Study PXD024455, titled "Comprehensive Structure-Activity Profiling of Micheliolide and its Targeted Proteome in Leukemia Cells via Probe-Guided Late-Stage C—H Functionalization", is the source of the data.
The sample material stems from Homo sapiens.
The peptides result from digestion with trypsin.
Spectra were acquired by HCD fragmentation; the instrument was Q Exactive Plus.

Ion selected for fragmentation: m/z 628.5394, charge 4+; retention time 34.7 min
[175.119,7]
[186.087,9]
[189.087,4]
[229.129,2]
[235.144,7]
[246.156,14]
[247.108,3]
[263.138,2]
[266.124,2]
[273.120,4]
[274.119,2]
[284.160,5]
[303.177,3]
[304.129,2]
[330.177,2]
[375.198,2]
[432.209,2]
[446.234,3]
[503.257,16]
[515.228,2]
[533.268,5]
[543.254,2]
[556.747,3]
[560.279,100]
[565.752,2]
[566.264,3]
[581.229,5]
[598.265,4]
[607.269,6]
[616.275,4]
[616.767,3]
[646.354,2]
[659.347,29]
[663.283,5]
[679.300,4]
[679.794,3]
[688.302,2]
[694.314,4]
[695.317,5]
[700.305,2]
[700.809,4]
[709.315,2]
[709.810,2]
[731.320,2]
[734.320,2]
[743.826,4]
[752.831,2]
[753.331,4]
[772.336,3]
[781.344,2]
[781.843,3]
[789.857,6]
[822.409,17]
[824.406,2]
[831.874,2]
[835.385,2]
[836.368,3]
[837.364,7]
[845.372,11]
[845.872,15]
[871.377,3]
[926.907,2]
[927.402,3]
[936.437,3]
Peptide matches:
* N[Deamidated]NYRNAHSATTWSGQYVGGAEAR	0.50
* NNYRN[Deamidated]AHSATTWSGQYVGGAEAR	0.25
* NN[Deamidated]YRNAHSATTWSGQYVGGAEAR	0.20
Too few site-determining ions to place the modification firmly.
Protein: Streptavidin (P22629); Protein's organism: Streptomyces avidinii; Observed mass: 2510.128 Da
Interpreted peaks (best match): y1+ at 175.119, y2+ at 246.156, y3+ at 375.198, y4+ at 446.234, y5+ at 503.257, y6+ at 560.279, y7+ at 659.347, y7++ at 330.177, y8+ at 822.409, b5+ at 663.283, b6+ at 734.320, b7+ at 871.377, b9++ at 515.228, b10++ at 565.752, b11++ at 616.275, b12++ at 709.315, b13++ at 752.831, b14++ at 781.344, b15++ at 845.372, b16++ at 926.907, y2-NH3+ at 229.129, y6-NH3+ at 543.254, b10-H2O++ at 556.747, b11-H2O++ at 607.269, b12-H2O++ at 700.305, b12-NH3++ at 700.809, b13-H2O++ at 743.826, b14-H2O++ at 772.336, b15-H2O++ at 836.368, internal-NA at 186.087, internal-YV-CO at 235.144, internal-YV at 263.138, internal-SGQ at 273.120, internal-WS at 274.119, b12++ iso1 at 709.810, b13++ iso1 at 753.331, b14++ iso1 at 781.843, b15++ iso1 at 845.872, b16++ iso1 at 927.402